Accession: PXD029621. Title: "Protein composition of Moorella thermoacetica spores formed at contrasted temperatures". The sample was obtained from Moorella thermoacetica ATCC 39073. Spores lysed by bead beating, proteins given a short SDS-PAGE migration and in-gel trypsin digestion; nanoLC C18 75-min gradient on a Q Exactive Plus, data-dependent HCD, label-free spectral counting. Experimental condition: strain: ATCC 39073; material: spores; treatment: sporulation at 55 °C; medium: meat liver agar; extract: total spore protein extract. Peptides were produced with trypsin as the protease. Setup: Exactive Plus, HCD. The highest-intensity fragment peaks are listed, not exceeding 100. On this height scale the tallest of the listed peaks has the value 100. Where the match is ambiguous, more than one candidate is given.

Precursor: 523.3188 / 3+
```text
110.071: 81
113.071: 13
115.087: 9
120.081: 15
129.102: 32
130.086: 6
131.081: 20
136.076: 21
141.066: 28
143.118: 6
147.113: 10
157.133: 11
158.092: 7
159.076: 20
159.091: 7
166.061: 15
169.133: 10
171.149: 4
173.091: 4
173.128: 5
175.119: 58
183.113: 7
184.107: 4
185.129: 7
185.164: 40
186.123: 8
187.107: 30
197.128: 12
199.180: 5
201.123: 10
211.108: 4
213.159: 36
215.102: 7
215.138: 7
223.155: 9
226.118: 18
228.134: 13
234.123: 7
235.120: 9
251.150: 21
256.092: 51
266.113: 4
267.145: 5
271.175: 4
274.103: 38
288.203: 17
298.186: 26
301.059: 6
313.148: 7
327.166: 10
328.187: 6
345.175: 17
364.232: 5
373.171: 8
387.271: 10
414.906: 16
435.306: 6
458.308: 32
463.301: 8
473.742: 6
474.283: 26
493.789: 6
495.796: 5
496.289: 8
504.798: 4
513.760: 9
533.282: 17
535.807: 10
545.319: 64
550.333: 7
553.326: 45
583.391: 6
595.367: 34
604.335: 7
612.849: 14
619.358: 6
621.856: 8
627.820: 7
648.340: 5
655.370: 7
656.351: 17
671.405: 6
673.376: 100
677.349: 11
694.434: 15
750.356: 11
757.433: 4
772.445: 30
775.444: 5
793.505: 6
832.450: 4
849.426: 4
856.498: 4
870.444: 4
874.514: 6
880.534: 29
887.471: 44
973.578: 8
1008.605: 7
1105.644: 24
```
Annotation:
y_1 +R: 175.119
y_3 +LV: 387.271
y_4 +A: 458.308
y_5 +H: 595.367
y_5 2+: 298.186
y_6 +V: 694.434
y_7 +V: 793.505
y_8 +S: 880.534
y_9 2+ +Q: 504.798
y_10 +P: 1105.644
y_10 2+: 553.326
y_11 2+ +H: 621.856
y_11 3+: 414.906
b_2 +VL: 213.159
b_4 +IH: 463.301
b_7 +PQS: 775.444
b_8 +V: 874.514
b_9 +V: 973.578
y_1-NH3: 158.092
y_9-H2O 2+: 495.796
y_9-NH3 2+: 496.289
y_11-H2O 2+: 612.849
b_7-H2O: 757.433
b_8-H2O: 856.498
a_2: 185.164
a_4: 435.306
internal-PQS: 313.148
internal-LIH: 364.232
internal-PQSVVH: 648.340
imm(H): 110.071
Likeliest peptide: VLIHPQSVVHALVR, 99%
Mods: none; Molecular formula: C72H122N22O17; Theoretical neutral mass: 1566.9358 Da; Error: -0.8 ppm; Matched intensity: 36%; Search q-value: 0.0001; Observed mass: 1566.935 Da; Residues the ladder does not order: V1-L2, L12-V13
Probable co-eluting peptide: GTDVQAWIR (2+, m/z 523.27): b_2 159.076, b_3 274.103, y_2 288.203, b_4 373.171, y_3 474.283, y_4 545.319, y_5 673.376, y_6 772.445, y_7 887.471